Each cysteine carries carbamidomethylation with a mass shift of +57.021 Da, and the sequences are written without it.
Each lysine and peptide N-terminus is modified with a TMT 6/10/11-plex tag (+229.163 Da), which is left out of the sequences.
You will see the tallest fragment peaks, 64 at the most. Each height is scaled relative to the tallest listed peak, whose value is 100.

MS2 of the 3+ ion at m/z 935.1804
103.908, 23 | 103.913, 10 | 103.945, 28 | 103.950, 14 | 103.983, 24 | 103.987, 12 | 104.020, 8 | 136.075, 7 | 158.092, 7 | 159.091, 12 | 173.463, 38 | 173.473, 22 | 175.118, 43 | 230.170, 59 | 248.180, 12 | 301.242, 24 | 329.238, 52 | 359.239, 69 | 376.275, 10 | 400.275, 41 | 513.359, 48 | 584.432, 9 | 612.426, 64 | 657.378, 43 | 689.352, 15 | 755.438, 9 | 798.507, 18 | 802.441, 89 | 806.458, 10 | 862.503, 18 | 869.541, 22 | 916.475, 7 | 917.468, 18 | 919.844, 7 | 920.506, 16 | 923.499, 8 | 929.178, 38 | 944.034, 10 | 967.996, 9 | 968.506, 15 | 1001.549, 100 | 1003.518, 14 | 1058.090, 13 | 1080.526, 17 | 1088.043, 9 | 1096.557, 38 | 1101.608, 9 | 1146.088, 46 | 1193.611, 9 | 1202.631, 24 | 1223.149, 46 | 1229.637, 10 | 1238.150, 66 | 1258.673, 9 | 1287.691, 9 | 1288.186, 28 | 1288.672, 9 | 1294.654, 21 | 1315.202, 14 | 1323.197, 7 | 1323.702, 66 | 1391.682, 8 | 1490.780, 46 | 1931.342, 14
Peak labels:
b16^2 1001.549
y7 802.441
y3 359.239
y22^2 1238.150
b4 612.426
tag ion 230.170
b1 329.238
b3 513.359
y13 1490.780
y20^2 1146.088
b20^2 1223.149
y1 175.118
b10^2 657.378
b2 400.275
precursor-18^3 929.178
y19^2 1096.557
a1 301.242
y21^2 1202.631
b6 869.541
y11 1294.654
b5 798.507
y8 917.468
b14^2 862.503
y9 1080.526
y17^2 13C 968.506
y6 689.352
b22^2 1315.202
y18^2 1003.518
b17^2 1058.090
Imm-W 159.091
b15^2 944.034
y22-17^2 1229.637
b18^2 1101.608
b12^2 755.438
y10 1193.611
y19-17^2 1088.043
b21^2 1258.673
a4 584.432
y17^2 967.996
y1-17 158.092
Imm-Y 136.075
Best hit: VALVWASNSRPVTIYDISQDALR, probability 99%
Theoretical neutral mass: 2802.5231 Da
Bond coverage: 17 of 22
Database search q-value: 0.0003
Protein: 3-hydroxyacyl-CoA dehydrogenase-like protein (CTHT_0034930, G0S6H4)
Position in protein: 110-132
Precursor neutral mass: 2802.519 Da
Stretches of unproven order: S7-R10, P11-V12, Q19-D20

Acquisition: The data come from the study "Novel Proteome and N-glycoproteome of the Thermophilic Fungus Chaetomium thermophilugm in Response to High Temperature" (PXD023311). Source organism: Thermochaetoides thermophila. Experimental condition: strain: CGMCC 3.17990; material: mycelium; medium: CCM medium; time: 3 days growth; temperature: 30, 50 and 55 °C mixed in one TMT set; fraction: 12. Digestion enzyme: trypsin. Acquired on Q Exactive Plus with HCD.